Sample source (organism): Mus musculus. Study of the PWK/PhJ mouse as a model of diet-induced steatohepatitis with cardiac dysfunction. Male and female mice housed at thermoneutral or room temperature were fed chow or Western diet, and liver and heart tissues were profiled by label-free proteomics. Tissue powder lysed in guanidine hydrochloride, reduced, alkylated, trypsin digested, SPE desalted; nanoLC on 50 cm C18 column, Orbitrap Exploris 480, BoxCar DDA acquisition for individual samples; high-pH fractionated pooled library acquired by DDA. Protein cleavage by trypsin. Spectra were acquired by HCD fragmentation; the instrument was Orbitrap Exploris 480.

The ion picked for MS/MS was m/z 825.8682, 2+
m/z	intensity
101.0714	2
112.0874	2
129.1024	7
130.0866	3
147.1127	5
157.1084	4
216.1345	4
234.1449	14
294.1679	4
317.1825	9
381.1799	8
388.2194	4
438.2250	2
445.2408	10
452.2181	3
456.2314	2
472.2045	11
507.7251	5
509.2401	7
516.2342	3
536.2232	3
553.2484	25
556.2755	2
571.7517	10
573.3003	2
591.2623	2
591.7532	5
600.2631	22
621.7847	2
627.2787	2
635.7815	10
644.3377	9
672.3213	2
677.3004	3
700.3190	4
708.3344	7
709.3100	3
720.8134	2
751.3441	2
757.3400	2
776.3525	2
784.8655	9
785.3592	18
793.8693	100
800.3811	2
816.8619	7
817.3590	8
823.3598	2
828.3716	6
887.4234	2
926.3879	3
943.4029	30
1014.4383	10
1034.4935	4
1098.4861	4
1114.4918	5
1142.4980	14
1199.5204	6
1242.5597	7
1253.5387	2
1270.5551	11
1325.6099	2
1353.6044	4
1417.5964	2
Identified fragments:
imm(Q): 101.0714
imm(R-NH3): 112.0874
y1-H2O+: 129.1024
y1-NH3+: 130.0866
y1+: 147.1127
y2-H2O+: 216.1345
y2+: 234.1449
b2+: 294.1679
y3-CH4SO+: 317.1825
y3+: 381.1799
y4-CH4SO+: 388.2194
b4+: 438.2250
y5-CH4SO+: 445.2408
y4+: 452.2181
b9++: 472.2045
b10++: 507.7251
y5+: 509.2401
b5-NH3+: 536.2232
b5+: 553.2484
b11++: 571.7517
y6-CH4SO+: 573.3003
b12-H2O++: 591.2623
b12-NH3++: 591.7532
b12++: 600.2631
b13++: 635.7815
y7-CH4SO+: 644.3377
a6+: 672.3213
b6+: 700.3190
y7+: 708.3344
b7+: 757.3400
parent-CH4SO++: 793.8693
a8+: 800.3811
parent-H2O++: 816.8619
parent-NH3++: 817.3590
y8+: 823.3598
b8+: 828.3716
y10-CH4SO+: 887.4234
b9+: 943.4029
b10+: 1014.4383
y11-CH4SO+: 1034.4935
y11+: 1098.4861
b11+: 1142.4980
b12+: 1199.5204
a13+: 1242.5597
b13-NH3+: 1253.5387
b13+: 1270.5551
b14+: 1417.5964
Potential peptides:
- RHSGDFGADAQGAM(ox)SK 98%
Molecular formula: C66H103N23O25S | Calculated monoisotopic mass: 1649.7216 Da | Intensity explained: 86% | Bond coverage: 13 of 15 | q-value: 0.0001